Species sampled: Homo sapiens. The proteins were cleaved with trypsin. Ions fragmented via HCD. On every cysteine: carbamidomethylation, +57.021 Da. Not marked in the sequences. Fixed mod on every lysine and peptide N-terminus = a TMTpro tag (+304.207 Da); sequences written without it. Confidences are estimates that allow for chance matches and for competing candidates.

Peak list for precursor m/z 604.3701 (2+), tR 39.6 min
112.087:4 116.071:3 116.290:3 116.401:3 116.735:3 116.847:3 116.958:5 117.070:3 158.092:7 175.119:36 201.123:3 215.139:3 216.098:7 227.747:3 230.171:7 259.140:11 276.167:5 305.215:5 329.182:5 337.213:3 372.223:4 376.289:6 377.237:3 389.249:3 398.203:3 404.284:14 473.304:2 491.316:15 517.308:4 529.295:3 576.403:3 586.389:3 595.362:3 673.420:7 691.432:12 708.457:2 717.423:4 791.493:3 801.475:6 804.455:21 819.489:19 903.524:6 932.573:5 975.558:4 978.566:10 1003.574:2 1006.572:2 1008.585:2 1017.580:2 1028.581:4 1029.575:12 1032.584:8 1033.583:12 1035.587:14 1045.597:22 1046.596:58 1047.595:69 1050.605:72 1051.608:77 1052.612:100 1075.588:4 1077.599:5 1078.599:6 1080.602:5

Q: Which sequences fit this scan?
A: VSISQLTR
Confidence: 0.99

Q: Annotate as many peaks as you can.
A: 112.087: immonium R-NH3, 158.092: y1-NH3, 175.119: y1, 259.140: y2-NH3, 276.167: y2, 305.215: cleaved tag, 329.182: int ISQ, 372.223: y3-NH3, 376.289: a1, 389.249: y3, 404.284: b1, 473.304: b2-H2O, 491.316: b2, 517.308: y4, 576.403: a3, 586.389: b3-H2O, 595.362: parent-H2O^2, 673.420: b4-H2O, 691.432: b4, 717.423: y6, 791.493: a5, 801.475: b5-H2O, 804.455: y7, 819.489: b5, 932.573: b6